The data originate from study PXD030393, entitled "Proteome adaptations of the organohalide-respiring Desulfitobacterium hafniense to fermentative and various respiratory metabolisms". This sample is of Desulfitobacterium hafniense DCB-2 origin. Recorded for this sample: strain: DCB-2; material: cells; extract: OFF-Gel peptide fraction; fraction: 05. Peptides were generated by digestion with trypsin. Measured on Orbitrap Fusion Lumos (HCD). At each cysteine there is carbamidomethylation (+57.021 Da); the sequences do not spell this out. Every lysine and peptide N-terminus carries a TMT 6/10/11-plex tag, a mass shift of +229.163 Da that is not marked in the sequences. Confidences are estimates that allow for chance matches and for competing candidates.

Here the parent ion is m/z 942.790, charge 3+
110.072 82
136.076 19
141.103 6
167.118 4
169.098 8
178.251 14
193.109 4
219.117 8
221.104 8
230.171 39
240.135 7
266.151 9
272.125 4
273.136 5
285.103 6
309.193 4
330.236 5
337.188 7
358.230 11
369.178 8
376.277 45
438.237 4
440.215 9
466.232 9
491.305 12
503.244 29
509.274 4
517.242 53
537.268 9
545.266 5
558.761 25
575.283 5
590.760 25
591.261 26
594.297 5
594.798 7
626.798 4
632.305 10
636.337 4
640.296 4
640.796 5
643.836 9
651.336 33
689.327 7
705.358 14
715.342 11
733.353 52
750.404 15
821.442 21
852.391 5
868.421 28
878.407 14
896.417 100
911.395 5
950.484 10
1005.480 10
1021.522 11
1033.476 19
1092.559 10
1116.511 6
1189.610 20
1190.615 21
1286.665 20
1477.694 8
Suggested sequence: QCGGTYHM[Oxidation]VFNPPAAEAVCDK
ID confidence: confident
Mods: oxidation on M8; Molecular formula: C116[13C]8H190N30[15N]2O37S3; Calculated monoisotopic mass: 2825.3341 Da; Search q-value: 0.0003; From protein: Adenylate kinase (adk, B8G1Y7); Organism: Desulfitobacterium hafniense; Residues whose order the peaks leave open: C2-G3, F10-N11
Assigned peaks:
imm H 110.07
imm Y 136.08
PA-CO internal 141.10
PA internal 169.10
whole tag 230.17
PAA internal 240.14
PPA internal 266.15
AAE internal 272.13
HM[Oxidation] internal 285.10
a1 330.24
PPAA internal 337.19
b1 358.23
PAAE internal 369.18
y1 376.28
PAAEA internal 440.22
PPAAE internal 466.23
y2 491.31
b7++ 517.24
PPAAEA internal 537.27
b3 575.28
b8++ 590.76
b8++ iso1 591.26
b4 632.31
b9++ 640.30
b9++ iso1 640.80
y10++ 643.84
y3 651.34
a5 705.36
b5-H2O 715.34
b5 733.35
y4 750.40
y5 821.44
a6 868.42
b6-H2O 878.41
b6 896.42
y6 950.48
a7 1005.48
y7 1021.52
b7 1033.48
y8 1092.56
b8-CH4SO 1116.51
y9 1189.61
y9 iso1 1190.62
y10 1286.67